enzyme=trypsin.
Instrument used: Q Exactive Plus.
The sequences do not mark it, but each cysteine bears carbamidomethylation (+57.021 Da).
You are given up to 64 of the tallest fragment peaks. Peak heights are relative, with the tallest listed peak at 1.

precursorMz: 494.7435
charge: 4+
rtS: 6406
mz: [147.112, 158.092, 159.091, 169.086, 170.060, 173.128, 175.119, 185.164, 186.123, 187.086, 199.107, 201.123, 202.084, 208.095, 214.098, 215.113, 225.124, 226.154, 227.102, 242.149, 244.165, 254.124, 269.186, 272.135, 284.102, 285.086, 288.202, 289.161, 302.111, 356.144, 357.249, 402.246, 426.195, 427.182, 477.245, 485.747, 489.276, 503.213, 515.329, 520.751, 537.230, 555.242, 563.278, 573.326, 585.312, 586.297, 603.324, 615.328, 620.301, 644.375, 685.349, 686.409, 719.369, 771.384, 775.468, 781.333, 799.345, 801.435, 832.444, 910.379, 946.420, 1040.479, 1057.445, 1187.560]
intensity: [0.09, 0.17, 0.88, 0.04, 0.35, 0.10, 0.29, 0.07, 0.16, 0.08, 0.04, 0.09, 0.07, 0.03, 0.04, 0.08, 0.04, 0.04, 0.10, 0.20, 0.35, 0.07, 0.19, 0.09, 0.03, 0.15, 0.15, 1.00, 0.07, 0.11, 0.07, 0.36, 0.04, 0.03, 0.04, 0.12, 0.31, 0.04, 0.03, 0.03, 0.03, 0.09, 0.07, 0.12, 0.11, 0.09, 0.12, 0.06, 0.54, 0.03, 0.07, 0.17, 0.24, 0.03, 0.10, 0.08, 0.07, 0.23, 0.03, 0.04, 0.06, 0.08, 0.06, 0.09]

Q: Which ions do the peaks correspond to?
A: y1 +R = 175.119, y3 +GG = 289.161, y4 +L = 402.246, y5 +S = 489.276, y6 +N = 603.324, b2 +IQ = 242.149, b6 = 685.349, b9 +PEE = 1040.479, b9++ = 520.751, b10 +F = 1187.560, y1-NH3 = 158.092, y2-NH3 = 215.113, y3-NH3 = 272.135, y6-H2O = 585.312, y6-NH3 = 586.297, y7-H2O = 771.384, b2-NH3 = 225.124, int. SL-CO = 173.128, int. GK = 186.123, int. EP-CO = 199.107, int. SL = 201.123, int. EP = 227.102, int. EPE = 356.144, int. PEEF = 503.213, immonium W = 159.091

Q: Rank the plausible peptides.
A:
1) IQEGKEPEEFWNSLGGR, very strong, 99%
Looks chimeric with: WDLSELPK/2 at m/z 494.26, with y1 = 147.112, y2 = 244.165, b2 = 302.111, y3 = 357.249, y5 = 573.326, y6 = 686.409, y7 = 801.435